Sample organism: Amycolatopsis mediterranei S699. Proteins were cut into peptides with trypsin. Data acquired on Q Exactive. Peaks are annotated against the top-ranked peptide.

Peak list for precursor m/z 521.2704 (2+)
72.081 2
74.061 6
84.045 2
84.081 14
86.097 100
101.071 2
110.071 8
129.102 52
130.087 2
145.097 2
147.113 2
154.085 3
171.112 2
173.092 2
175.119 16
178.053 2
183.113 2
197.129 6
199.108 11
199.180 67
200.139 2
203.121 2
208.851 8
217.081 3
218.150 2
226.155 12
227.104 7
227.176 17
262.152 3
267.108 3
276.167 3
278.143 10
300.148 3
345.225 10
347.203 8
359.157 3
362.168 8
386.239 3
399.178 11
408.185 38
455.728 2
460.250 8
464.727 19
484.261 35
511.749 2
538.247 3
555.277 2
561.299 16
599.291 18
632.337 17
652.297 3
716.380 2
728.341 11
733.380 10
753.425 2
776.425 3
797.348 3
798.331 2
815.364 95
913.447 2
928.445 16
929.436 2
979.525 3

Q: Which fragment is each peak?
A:
imm T 74.061
imm E-H2O 84.045
imm L/I 86.097
imm H 110.071
internal AT-CO 145.097
internal AT 173.092
y1 175.119
a2 199.180
internal SE 217.081
b2 227.176
y2 276.167
y5²⁺ 300.148
y3 347.203
y7-H2O²⁺ 399.178
y7²⁺ 408.185
y8-H2O²⁺ 455.728
y8²⁺ 464.727
y4 484.261
y5 599.291
y6 728.341
y7-H2O 797.348
y7-NH3 798.331
y7 815.364
y8 928.445

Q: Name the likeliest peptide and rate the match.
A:
* LLSEDHATR, secure